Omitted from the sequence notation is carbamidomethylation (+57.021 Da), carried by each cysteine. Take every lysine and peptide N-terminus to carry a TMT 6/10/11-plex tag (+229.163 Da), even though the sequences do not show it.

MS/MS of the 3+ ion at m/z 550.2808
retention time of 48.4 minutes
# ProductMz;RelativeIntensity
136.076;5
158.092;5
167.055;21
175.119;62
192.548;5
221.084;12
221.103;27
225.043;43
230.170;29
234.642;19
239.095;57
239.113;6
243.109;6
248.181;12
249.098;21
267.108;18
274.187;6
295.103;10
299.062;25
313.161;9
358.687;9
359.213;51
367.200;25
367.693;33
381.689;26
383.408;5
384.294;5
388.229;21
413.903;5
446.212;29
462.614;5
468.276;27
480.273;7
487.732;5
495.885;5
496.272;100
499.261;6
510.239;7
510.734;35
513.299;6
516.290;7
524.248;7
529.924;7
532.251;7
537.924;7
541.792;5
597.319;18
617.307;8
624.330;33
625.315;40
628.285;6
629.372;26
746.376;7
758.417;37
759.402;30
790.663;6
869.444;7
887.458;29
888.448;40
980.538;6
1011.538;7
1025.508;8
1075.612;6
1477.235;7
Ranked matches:
* EHQ[Deamidated]HEEIQNVR 98%
Mods: deamidation on Q3; Calculated monoisotopic mass: 1647.8168 Da; Precursor mass error: +2.3 ppm; Backbone bonds with an ion: 10 of 10; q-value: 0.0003; Protein's organism: Homo sapiens; Measured neutral mass: 1647.821 Da
Fragment ions: 175.119 y_1, 274.187 y_2, 388.229 y_3, 516.290 y_4, 629.372 y_5, 758.417 y_6, 887.458 y_7, 359.213 b_1, 496.272 b_2, 625.315 b_3, 313.161 b_3^2, 381.689 b_4^2, 446.212 b_5^2, 510.734 b_6^2, 158.092 y_1-17, 499.261 y_4-17, 869.444 y_7-18, 468.276 a_2, 597.319 a_3, 239.113 int(HQ[Deamidated]-28), 243.109 int(QN), 267.108 int(HQ[Deamidated]), 230.170 tag ion

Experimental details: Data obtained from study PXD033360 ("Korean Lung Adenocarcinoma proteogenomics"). The origin of the sample is Homo sapiens. Sample details: material: lung tissue; clinical group: never-smoker lung adenocarcinoma without EGFR or ALK alteration; extract: tryptic peptides, high-pH reversed-phase fraction, global proteome; fraction: 12. Peptides were produced with trypsin as the protease. Data were collected with HCD fragmentation on Q Exactive.